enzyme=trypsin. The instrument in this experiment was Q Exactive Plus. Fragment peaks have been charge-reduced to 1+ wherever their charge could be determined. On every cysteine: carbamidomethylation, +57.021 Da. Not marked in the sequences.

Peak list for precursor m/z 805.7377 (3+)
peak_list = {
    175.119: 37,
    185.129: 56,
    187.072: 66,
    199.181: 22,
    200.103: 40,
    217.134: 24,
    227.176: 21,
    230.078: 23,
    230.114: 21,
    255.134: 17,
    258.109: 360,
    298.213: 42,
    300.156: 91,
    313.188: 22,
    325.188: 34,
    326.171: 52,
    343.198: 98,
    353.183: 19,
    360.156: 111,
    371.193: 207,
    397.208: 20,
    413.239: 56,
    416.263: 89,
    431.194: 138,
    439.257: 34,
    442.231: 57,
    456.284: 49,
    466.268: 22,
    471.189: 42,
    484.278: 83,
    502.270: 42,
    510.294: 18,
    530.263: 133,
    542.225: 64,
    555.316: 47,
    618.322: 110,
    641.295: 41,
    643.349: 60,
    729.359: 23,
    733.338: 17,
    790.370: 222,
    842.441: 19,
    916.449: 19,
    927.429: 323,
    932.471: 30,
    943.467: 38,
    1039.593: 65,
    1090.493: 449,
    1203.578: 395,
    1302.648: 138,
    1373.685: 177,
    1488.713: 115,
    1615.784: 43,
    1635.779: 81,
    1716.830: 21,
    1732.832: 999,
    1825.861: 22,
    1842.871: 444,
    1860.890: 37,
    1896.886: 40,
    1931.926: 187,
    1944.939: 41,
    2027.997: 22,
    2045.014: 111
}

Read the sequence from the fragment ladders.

The precursor at m/z 805.7377 with charge 3+ has a neutral mass of 2414.191 Da.

y ions, from the C-terminus, starting at water plus a proton (19.018):
y1 175.119: +156.101 = R
y3 416.263: +241.144 = perhaps L/I + Q (order unknown)
y5 618.322: +202.059 = perhaps A + M, or D + S (order unknown)
y7 790.370: +172.048 = perhaps D + G (order unknown)
y8 927.429: +137.059 = H
y9 1090.493: +163.064 = Y
y10 1203.578: +113.085 = L/I
y11 1302.648: +99.070 = V
y12 1373.685: +71.037 = A
y13 1488.713: +115.028 = D
y14 1635.779: +147.066 = F
y15 1732.832: +97.053 = P
y16 1860.890: +128.058 = Q
y17 1931.926: +71.036 = A
y18 2045.014: +113.088 = L/I
How far from the last y ion to MH+? 370.18 = a gap (residues unknown)

b ladder, read from the N-terminal end, beginning with a proton (1.007):
b(n) 187.072: +186.065 = perhaps W, or A + D, or E + G (order unknown)
b(n) 258.109: +71.037 = A
b(n) 371.193: +113.084 = L/I
b(n) 484.278: +113.085 = L/I
b(n) 555.316: +71.038 = A

Together the steps give [186.065]ALLAQPFDAVLYH[172.048][202.059][241.144]R, with each open stretch written as its mass. L = Leu or Ile.

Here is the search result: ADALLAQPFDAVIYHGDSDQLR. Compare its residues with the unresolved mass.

AD accounts for the 186.065 gap (calc. 186.064).
GD accounts for the 172.048 gap (calc. 172.048).
SD accounts for the 202.059 gap (calc. 202.059).
QL accounts for the 241.144 gap (calc. 241.143).
Peptide mass: 2414.187 Da (calculated).

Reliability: 99%
Fragment annotation: y15 1732.832; y9 1090.493; y16-18 1842.871; y10 1203.578; b3 258.109; y8 927.429; y7 790.370; b4 371.193; y17 1931.926; y12 1373.685; y11 1302.648; int PFDA 431.194; int PFDAV 530.263; y13 1488.713; y18 2045.014; int PFD 360.156; y5 618.322; a4 343.198; int DAL 300.156; y3 416.263; b5 484.278; y14 1635.779; b2 187.072; int PFDAVI 643.349; int AL 185.129; int DALL 413.239; a5 456.284; b6 555.316; int ALL 298.213; int AQ 200.103; y1 175.119; y16 1860.890; int LAQ 313.188; y18-17 2027.997; b5-18 466.268; int LL-28 199.181; int LL 227.176; a3 230.114; b4-18 353.183